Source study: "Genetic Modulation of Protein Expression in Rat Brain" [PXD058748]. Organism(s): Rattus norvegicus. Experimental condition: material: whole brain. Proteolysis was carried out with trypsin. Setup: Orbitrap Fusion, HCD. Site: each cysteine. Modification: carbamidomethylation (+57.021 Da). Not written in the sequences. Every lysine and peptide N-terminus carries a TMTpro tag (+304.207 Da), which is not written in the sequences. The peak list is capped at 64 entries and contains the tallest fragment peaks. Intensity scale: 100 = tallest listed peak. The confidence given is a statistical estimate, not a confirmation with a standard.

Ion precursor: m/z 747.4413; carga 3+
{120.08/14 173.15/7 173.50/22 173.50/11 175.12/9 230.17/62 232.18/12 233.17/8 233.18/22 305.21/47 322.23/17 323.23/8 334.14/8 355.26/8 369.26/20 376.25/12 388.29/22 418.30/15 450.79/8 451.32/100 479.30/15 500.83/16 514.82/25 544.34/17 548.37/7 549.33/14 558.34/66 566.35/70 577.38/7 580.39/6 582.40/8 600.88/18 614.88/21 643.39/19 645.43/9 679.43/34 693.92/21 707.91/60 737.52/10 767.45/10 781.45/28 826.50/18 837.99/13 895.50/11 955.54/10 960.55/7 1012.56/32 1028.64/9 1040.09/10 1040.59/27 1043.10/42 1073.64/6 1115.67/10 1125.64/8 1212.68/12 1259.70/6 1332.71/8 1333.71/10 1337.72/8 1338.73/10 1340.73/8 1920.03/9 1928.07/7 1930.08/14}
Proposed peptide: KYGASIGEFIDK
Confidence: almost certain
Molecular formula: C85[13C]21H169N17[15N]6O28
Precursor error: -0.6 ppm
Intensity explained: 57%
Protein: ATP synthase peripheral stalk subunit b, mitochondrial (Atp5pb, P19511)
Species: Rattus norvegicus
Observed mass: 2239.302 Da
Residues whose order the peaks leave open: none
Peak identities: [(120.08, "imm(F)"), (305.21, "cleaved tag"), (334.14, "int(GEF)"), (369.26, "b1^2"), (450.79, "b2^2"), (451.32, "y1"), (479.30, "b3^2"), (514.82, "b4^2"), (549.33, "b5-18^2"), (558.34, "b5^2"), (566.35, "y2"), (614.88, "b6^2"), (643.39, "b7^2"), (679.43, "y3"), (707.91, "b8^2"), (737.52, "b1"), (781.45, "b9^2"), (826.50, "y4"), (837.99, "b10^2"), (895.50, "b11^2"), (955.54, "y5"), (1012.56, "y6"), (1028.64, "b4"), (1115.67, "b5"), (1125.64, "y7"), (1212.68, "y8"), (1340.73, "y10")]